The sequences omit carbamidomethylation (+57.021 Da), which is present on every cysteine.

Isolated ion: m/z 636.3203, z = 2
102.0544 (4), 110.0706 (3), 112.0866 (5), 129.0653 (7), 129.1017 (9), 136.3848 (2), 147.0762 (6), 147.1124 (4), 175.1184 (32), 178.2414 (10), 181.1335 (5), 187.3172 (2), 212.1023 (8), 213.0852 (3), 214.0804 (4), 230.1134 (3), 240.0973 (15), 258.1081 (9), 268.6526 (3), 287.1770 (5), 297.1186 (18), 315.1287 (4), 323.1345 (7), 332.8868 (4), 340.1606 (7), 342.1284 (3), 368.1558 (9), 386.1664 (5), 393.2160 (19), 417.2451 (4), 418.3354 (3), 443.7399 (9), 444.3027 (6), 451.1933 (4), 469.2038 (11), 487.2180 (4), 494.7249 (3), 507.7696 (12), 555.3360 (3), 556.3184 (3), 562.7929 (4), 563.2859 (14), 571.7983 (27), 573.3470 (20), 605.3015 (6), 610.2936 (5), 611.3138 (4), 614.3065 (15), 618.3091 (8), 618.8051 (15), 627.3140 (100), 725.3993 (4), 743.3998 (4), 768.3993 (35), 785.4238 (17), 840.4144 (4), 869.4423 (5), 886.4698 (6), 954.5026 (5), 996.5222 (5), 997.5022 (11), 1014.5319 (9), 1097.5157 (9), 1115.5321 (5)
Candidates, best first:
1. EQGATPDEIRR - 99%
PTMs: none
Molecular formula: C51H86N18O20
Calculated mass: 1270.6266 Da
Bond coverage: 8 of 10
Annotation: 175.12 (y1); 444.30 (y3); 573.35 (y4); 785.42 (y6); 393.22 (y6²⁺); 886.47 (y7); 443.74 (y7²⁺); 1014.53 (y9); 507.77 (y9²⁺); 571.80 (y10²⁺); 258.11 (b2); 315.13 (b3); 386.17 (b4); 487.22 (b5); 1097.52 (b10); 555.34 (y4-H2O); 556.32 (y4-NH3); 768.40 (y6-NH3); 869.44 (y7-NH3); 996.52 (y9-H2O); 997.50 (y9-NH3); 562.79 (y10-H2O²⁺); 563.29 (y10-NH3²⁺); 240.10 (b2-H2O); 297.12 (b3-H2O); 368.16 (b4-H2O); 469.20 (b5-H2O); 102.05 (a1); 230.11 (a2); 627.31 (p-H2O²⁺); 129.07 (internal GA); 213.09 (internal PD); 342.13 (internal PDE); 611.31 (internal PDEIR); 112.09 (immonium R-NH3)

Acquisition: In terms of species, the sample is from Prevotella intermedia ATCC 25611 = DSM 20706. Sample conditions: strain: ATCC 25611; medium: brain-heart infusion and tryptic soy broth with hemin, vitamin K and cysteine; time: 24 h growth. Proteins were digested with trypsin. Data acquired on Orbitrap Fusion Lumos.